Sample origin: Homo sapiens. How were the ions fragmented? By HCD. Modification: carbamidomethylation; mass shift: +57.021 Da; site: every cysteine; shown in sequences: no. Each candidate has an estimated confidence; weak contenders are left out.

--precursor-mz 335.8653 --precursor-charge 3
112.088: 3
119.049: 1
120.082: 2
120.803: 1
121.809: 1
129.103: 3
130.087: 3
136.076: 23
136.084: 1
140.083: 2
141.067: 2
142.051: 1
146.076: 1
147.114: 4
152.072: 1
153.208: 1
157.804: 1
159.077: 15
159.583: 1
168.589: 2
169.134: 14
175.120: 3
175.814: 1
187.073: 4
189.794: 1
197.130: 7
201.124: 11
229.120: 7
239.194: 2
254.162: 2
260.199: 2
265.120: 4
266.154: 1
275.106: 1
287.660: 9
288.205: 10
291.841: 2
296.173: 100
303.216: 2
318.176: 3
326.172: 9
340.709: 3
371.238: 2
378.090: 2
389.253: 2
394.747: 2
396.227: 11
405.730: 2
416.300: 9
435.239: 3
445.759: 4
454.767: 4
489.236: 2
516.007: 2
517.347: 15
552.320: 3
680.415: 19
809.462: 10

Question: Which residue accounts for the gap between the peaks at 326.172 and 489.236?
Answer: With a residue mass of 163.063, tyrosine (Y) matches the gap of 163.064.

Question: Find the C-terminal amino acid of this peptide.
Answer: The residue is lysine (K).

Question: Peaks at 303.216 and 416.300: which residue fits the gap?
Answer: The residue mass of leucine or isoleucine (L/I) is 113.084, which matches the gap of 113.084.

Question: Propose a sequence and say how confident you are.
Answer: PVEYTLRK - 99%

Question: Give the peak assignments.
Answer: {"147.114": "y1", "303.216": "y2", "416.300": "y3", "517.347": "y4", "680.415": "y5", "340.709": "y5++", "809.462": "y6", "454.767": "y7++", "197.130": "b2", "326.172": "b3", "489.236": "b4", "129.103": "y1-H2O", "130.087": "y1-NH3", "396.227": "y6-H2O++", "445.759": "y7-H2O++", "169.134": "a2", "112.088": "imm(R-NH3)", "136.076": "imm(Y)"}

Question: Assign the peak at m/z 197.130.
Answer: That peak, m/z 197.130, is b2: the first 2 residues (PV), charge 1+.

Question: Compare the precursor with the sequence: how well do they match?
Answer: By calculation the m/z is 335.8624, which means an error of +8.5 ppm.

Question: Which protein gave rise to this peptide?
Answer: Ribonuclease P protein subunit p20 (POP7, O75817), residues 17 to 24.

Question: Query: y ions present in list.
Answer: y1, y2, y3, y4, y5, y6 and y7.